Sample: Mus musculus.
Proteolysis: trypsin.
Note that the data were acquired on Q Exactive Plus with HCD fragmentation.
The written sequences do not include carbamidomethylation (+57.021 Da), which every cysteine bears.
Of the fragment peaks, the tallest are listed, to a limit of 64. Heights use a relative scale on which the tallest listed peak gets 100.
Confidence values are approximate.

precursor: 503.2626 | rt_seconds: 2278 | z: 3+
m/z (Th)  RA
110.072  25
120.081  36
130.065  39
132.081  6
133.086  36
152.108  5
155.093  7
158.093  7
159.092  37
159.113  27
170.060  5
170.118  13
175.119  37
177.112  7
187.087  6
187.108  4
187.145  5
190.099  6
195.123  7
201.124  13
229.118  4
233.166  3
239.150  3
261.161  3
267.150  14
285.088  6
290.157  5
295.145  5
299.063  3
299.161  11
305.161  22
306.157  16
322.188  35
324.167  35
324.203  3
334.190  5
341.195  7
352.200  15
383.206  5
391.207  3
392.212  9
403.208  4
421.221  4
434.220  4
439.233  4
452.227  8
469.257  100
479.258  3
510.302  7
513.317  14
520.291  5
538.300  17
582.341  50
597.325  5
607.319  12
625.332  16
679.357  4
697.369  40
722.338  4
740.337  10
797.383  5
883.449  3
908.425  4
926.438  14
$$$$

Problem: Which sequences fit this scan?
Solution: SVHK(hib)SWDIFFR, probable, 90%

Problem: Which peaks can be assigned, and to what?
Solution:
- 175.119: y1
- 322.188: y2
- 469.257: y3
- 582.341: y4
- 697.369: y5
- 883.449: y6
- 187.108: b2
- 324.167: b3
- 538.300: b4
- 625.332: b5
- 926.438: b7
- 158.093: y1-NH3
- 305.161: y2-NH3
- 452.227: y3-NH3
- 679.357: y5-H2O
- 306.157: b3-H2O
- 520.291: b4-H2O
- 607.319: b5-H2O
- 908.425: b7-H2O
- 159.113: a2
- 510.302: a4
- 201.124: int(DI-CO)
- 229.118: int(DI)
- 233.166: int(IF-CO)
- 261.161: int(IF)
- 267.150: int(FF-CO)
- 295.145: int(FF)
- 324.203: int(HK(hib)-CO)
- 352.200: int(HK(hib))
- 421.221: int(HK(hib)S-H2O)
- 439.233: int(HK(hib)S)
- 110.072: imm(H)
- 120.081: imm(F)
- 159.092: imm(W)

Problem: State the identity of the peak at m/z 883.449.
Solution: Identity of m/z 883.449: y6 - the last 6 residues (WDIFFR), charge 1+.

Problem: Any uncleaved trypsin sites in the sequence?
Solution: Zero missed sites.

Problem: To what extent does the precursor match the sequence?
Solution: Since the calculated m/z is 503.2613, the error works out to +2.7 ppm.

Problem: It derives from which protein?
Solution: 2-oxoglutarate dehydrogenase complex component E1 (Ogdh, Q60597), residues 71 to 81.